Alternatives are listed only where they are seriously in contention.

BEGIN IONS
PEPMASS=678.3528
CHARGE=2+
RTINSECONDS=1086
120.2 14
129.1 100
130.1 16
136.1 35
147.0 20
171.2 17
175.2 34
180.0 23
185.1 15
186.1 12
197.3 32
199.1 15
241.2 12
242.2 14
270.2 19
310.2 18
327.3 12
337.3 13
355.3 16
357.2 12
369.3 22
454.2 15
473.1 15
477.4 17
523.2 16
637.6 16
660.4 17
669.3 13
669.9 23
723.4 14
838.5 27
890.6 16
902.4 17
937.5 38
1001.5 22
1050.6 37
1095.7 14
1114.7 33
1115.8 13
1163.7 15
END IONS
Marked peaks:
- 136.1: Imm-Y
- 175.2: y1
- 1114.7: y10
- 1001.5: y9
- 902.4: y8
- 355.3: b3
- 523.2: y5
- 890.6: b8
- 1163.7: b11-H2O
- 242.2: b2
- 337.3: b3-H2O
- 1115.8: y10 M+1
- 327.3: a3
Sequence: KIIVDTYGGM(ox)SR
ID confidence: confident, 99%
Molecular formula: C58H98N16O19S | Mass error: -0.3 ppm | Backbone bonds with an ion: 6 of 11 | Order taken from the database: K1-I2, D5-Y7, G9-S11

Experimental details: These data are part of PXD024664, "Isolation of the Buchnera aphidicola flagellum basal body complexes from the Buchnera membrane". The sample was prepared from Buchnera aphidicola str. APS (Acyrthosiphon pisum). Conditions of this sample: strain: APS (symbiont of Acyrthosiphon pisum); material: Buchnera cells isolated from pea aphids; host: Acyrthosiphon pisum line LSR1, 4th instar. Enzyme used for proteolysis: trypsin. Instrument of acquisition: Orbitrap Fusion. Fragment m/z values are accurate only to about 0.5.